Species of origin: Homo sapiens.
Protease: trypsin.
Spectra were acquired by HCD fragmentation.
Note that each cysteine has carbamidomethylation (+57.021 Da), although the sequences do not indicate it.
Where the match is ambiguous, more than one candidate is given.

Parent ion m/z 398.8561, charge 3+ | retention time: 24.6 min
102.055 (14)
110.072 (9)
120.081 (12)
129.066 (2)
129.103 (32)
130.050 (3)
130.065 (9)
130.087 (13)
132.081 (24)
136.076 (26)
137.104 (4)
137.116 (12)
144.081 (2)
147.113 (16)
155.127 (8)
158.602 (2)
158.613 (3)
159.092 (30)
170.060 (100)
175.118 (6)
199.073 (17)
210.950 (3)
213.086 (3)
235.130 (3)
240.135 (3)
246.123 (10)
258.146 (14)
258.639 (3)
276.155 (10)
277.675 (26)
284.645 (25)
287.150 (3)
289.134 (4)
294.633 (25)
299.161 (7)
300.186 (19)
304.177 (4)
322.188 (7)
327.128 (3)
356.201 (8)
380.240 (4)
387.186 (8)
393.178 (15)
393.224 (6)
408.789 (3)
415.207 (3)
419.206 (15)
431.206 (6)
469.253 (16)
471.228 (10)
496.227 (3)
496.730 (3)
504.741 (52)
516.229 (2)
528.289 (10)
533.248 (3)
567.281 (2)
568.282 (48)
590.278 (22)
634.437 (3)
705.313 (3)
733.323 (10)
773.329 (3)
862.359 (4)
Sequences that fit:
1. WFRN(deam)GQEEK (0.99)
PTMs: deamidation on N4; Theoretical neutral mass: 1193.5465 Da; Precursor error: -0.1 ppm; Bond coverage: 5 of 8; Stretches of unproven order: R3-N4, G5-E7
Assignments:
102.055 (14) (imm. E)
110.072 (9) (?)
120.081 (12) (imm. F)
129.066 (2) (?)
129.103 (32) (y1-H2O+)
130.050 (3) (?)
130.065 (9) (?)
130.087 (13) (y1-NH3+)
132.081 (24) (?)
136.076 (26) (?)
137.104 (4) (?)
137.116 (12) (?)
144.081 (2) (?)
147.113 (16) (y1+)
155.127 (8) (?)
158.602 (2) (?)
158.613 (3) (?)
159.092 (30) (imm. W)
170.060 (100) (?)
175.118 (6) (?)
199.073 (17) (?)
210.950 (3) (?)
213.086 (3) (?)
235.130 (3) (?)
240.135 (3) (?)
246.123 (10) (?)
258.146 (14) (y2-H2O+)
258.639 (3) (?)
276.155 (10) (y2+)
277.675 (26) (?)
284.645 (25) (?)
287.150 (3) (?)
289.134 (4) (?)
294.633 (25) (b4-NH3++)
299.161 (7) (?)
300.186 (19) (?)
304.177 (4) (?)
322.188 (7) (?)
327.128 (3) (?)
356.201 (8) (?)
380.240 (4) (?)
387.186 (8) (y3-H2O+)
393.178 (15) (parent-NH3+++)
393.224 (6) (?)
408.789 (3) (?)
415.207 (3) (?)
419.206 (15) (FRN(deam) internal)
431.206 (6) (y7++)
469.253 (16) (?)
471.228 (10) (?)
496.227 (3) (y8-NH3++)
496.730 (3) (y8-NH3++ 13C)
504.741 (52) (y8++)
516.229 (2) (y4-NH3+)
528.289 (10) (?)
533.248 (3) (?)
567.281 (2) (?)
568.282 (48) (?)
590.278 (22) (y5+)
634.437 (3) (?)
705.313 (3) (?)
733.323 (10) (?)
773.329 (3) (b6-NH3+)
862.359 (4) (?)